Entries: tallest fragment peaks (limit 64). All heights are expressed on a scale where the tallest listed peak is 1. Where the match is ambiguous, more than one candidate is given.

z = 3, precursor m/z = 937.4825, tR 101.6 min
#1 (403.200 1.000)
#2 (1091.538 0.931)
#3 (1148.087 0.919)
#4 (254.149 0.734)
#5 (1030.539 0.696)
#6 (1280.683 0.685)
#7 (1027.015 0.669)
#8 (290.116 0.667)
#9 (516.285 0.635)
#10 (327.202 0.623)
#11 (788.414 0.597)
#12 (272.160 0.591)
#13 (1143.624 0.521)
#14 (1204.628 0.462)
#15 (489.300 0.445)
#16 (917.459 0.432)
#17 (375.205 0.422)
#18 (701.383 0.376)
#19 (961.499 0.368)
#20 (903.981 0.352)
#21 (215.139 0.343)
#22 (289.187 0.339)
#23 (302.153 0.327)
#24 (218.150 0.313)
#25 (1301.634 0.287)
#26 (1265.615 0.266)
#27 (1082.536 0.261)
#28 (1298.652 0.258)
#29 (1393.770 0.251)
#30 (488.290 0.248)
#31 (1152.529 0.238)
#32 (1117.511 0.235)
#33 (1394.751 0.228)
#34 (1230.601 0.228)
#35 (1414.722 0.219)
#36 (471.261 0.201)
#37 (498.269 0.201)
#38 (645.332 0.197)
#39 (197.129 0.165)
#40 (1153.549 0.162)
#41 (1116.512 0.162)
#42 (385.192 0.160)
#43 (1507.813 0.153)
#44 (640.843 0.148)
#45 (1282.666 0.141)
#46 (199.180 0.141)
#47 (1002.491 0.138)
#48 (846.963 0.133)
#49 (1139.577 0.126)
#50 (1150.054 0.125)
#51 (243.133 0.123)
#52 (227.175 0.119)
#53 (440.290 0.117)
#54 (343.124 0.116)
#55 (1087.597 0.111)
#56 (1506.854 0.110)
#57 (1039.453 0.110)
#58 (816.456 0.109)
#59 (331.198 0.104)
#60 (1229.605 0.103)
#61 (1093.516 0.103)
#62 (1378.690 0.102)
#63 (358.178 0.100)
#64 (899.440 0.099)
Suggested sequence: ITGMLLEMDNGELLHLLESPDSLAAK
Confidence in the match: 99%
Runners-up: none
Modifications: none
Theoretical neutral mass: 2809.4242 Da
Share of listed intensity explained: 77%
Bonds covered: 20 of 25
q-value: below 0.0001
Source protein: Polyadenylate-binding protein (PABP, D8LTD5)
Protein positions: 647-672
Neutral mass: 2809.426 Da
Order not shown by the fragments: I1-T2, G11-E12, P20-D21, S22-L23, A25-K26
Peak annotations: b4 403.200, y20²⁺ 1091.538, y21²⁺ 1148.087, b3-H2O 254.149, y10 1030.539, y12 1280.683, y19²⁺ 1027.015, internal TGM 290.116, b5 516.285, y8 788.414, b3 272.160, y11 1143.624, y22²⁺ 1204.628, y5 489.300, y9 917.459, a4 375.205, y7 701.383, y18²⁺ 961.499, y17²⁺ 903.981, b2 215.139, y3 289.187, internal GML 302.153, y2 218.150, y20-H2O²⁺ 1082.536, y24²⁺ 1298.652, y13 1393.770, a5 488.290, b5-H2O 498.269, b2-H2O 197.129, b4-H2O 385.192, y12²⁺ 640.843, internal LL-CO 199.180, y16²⁺ 846.963, y21-NH3²⁺ 1139.577, internal LE 243.133, internal LL 227.175, y14 1506.854, y9-H2O 899.440

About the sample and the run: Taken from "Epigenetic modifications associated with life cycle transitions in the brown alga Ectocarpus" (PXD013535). Species of origin: Ectocarpus siliculosus. Recorded for this sample: strain: Ec32; material: histones from isolated nuclei; extract: acid-extracted histones, SDS-PAGE gel band, protease digest. Proteolysis was carried out with trypsin. Instrument = Q Exactive HF-X; fragmentation = HCD.